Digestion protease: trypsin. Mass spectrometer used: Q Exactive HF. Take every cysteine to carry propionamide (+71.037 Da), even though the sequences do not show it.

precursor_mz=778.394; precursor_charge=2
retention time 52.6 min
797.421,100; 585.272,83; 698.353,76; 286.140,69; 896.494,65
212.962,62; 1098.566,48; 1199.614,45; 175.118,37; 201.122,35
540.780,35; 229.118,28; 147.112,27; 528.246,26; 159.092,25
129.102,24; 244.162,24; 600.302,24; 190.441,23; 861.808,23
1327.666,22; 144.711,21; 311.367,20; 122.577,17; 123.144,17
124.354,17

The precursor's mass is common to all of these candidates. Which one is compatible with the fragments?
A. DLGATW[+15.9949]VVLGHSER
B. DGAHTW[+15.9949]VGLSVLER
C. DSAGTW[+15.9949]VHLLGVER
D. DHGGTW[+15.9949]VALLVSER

Option A: DLGATW[+15.9949]VVLGHSER. Matched b and y ions by option: 12 for A, 1 for B, 1 for C and 1 for D.

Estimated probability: 90%
Peak identities:
  797.421 y(7)
  585.272 y(5)
  698.353 y(6)
  286.140 b(3)
  896.494 y(8)
  1098.566 y(9)
  1199.614 y(10)
  175.118 y(1)
  201.122 a(2)
  540.780 y(9)-H2O 2+
  229.118 b(2)
  528.246 y(4)
  159.092 W immonium
  600.302 y(10) 2+
  1327.666 y(12)